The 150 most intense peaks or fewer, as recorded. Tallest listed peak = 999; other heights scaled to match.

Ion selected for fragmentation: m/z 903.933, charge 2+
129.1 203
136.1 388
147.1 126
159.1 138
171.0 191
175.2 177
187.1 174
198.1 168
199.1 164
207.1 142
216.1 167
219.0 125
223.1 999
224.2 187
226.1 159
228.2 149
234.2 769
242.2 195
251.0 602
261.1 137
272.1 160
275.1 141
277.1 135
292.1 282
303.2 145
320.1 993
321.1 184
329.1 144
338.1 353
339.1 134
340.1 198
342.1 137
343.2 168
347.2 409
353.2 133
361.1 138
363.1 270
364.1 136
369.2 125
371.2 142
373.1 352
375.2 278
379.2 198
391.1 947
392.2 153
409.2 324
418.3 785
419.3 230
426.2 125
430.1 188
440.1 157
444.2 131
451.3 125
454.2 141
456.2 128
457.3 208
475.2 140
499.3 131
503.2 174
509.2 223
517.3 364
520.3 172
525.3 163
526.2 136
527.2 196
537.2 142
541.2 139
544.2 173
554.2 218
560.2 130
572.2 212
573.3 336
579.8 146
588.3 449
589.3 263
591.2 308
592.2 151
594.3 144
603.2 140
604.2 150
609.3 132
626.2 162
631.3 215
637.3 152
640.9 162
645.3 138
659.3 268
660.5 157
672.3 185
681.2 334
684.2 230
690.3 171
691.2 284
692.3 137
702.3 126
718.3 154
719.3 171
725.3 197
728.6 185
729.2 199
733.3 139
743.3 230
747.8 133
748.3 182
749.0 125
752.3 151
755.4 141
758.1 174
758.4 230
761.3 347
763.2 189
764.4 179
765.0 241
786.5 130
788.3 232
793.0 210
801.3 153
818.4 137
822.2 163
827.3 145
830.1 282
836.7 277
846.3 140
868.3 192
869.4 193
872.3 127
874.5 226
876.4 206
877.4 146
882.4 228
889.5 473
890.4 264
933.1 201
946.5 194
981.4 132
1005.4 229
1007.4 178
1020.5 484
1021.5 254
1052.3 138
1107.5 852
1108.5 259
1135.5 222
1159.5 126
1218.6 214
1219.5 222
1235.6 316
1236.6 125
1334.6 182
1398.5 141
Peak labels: 147.1 (y1), 234.2 (y2), 347.2 (y3), 418.3 (y4), 517.3 (y5), 588.3 (y6), 788.3 (y8), 889.5 (y9), 1020.5 (y10), 1107.5 (y11), 1235.6 (y12), 251.0 (b2), 338.1 (b3), 409.2 (b4), 572.2 (b5), 1219.5 (b11), 129.1 (y1-H2O), 216.1 (y2-H2O), 499.3 (y5-H2O), 1218.6 (y12-NH3), 320.1 (b3-H2O), 391.1 (b4-H2O), 223.1 (a2), 544.2 (a5), 672.3 (a6), 136.1 (Y immonium), 392.2 (b4-H2O isotope), 419.3 (y4 isotope), 890.4 (y9 isotope), 1021.5 (y10 isotope), 1108.5 (y11 isotope), 1236.6 (y12 isotope)
Interpretation: SYSAYQSMTEAAVAISK [near certain]
Chemical formula: C78H123N19O28S
Calculated mass: 1805.8506 Da
Bonds covered: 14 of 16
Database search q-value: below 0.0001
Protein: Acetolactate synthase, large subunit (Tery_1928, Q113Z1)
Protein positions: 179-195
Organism: Trichodesmium erythraeum

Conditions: Taxon: Trichodesmium erythraeum IMS101. Experimental condition: strain: IMS101. Cleavage enzyme: trypsin. The instrument was Orbitrap Fusion. MS2 resolution: low (0.5 m/z tolerance).